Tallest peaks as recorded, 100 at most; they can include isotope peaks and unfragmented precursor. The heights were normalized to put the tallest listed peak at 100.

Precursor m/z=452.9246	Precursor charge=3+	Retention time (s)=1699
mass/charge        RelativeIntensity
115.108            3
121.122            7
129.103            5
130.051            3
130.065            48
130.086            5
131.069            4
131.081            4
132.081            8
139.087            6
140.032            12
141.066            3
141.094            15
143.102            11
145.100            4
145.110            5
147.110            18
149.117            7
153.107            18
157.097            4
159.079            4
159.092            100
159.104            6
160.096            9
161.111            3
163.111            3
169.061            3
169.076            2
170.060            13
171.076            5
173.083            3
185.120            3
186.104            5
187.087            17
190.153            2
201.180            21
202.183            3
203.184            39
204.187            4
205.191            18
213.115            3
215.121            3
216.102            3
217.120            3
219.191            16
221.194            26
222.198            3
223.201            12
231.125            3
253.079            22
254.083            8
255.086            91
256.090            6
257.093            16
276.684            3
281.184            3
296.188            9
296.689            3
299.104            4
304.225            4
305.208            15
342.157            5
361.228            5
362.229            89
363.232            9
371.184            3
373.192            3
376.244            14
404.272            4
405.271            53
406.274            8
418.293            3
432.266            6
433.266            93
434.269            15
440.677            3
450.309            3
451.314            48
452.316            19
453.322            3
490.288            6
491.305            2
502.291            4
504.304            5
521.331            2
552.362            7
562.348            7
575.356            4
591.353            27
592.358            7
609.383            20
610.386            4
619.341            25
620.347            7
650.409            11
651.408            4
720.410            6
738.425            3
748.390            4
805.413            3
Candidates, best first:
1. [iTRAQ8plex]-GAWEGTK[iTRAQ8plex] (almost certain)
Calculated mass: 1355.7659 Da
Backbone bonds with an ion: 6 of 6
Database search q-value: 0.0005
Residues the ladder does not order: none
Peak assignments:
115.11	tag reporter
121.12	tag reporter
159.09	imm. W
160.10	imm. W M+1
276.68	y2 2+
296.19	y3-H2O 2+
296.69	y3-H2O 2+ M+1
362.23	b1
363.23	b1 M+1
405.27	a2
406.27	a2 M+1
433.27	b2
434.27	b2 M+1
451.31	y1
452.32	y1 M+1
453.32	y1 M+2
552.36	y2
591.35	a3
592.36	a3 M+1
609.38	y3
610.39	y3 M+1
619.34	b3
620.35	b3 M+1
720.41	y4-H2O
738.43	y4
748.39	b4
805.41	b5

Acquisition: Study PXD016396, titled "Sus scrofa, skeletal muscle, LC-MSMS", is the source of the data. The origin of the sample is Sus scrofa domesticus. Sample details: run type: fraction series; strain: Duroc x Landrace x Large White crossbred; material: longissimus dorsi skeletal muscle; multiplexed diets: control (1.31% lysine), lysine deficiency (0.83% lysine), lysine rescue, pooled reference; fraction: 10. Enzyme used for proteolysis: trypsin. Data were collected with HCD fragmentation on Orbitrap Fusion.